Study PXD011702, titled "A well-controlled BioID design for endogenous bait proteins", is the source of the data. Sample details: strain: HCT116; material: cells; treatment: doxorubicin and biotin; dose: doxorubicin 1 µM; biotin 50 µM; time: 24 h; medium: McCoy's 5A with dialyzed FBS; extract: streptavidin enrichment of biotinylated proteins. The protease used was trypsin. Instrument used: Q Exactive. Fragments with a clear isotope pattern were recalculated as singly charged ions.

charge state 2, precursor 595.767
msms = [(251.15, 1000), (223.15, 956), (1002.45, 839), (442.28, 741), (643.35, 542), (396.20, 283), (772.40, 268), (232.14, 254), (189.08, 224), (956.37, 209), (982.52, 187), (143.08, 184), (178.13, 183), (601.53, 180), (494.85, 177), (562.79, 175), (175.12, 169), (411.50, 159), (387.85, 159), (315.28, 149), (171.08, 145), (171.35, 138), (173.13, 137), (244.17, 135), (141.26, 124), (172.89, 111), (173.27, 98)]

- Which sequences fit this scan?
  STDDESNPLGR [99%]

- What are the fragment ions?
  b2-H2O at 171.08; y1 at 175.12; b2 at 189.08; y2 at 232.14; y4 at 442.28; y6 at 643.35; y7 at 772.40; y9 at 1002.45

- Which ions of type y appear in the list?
  y1, y2, y4, y6, y7 and y9.

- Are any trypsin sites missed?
  No missed cleavages.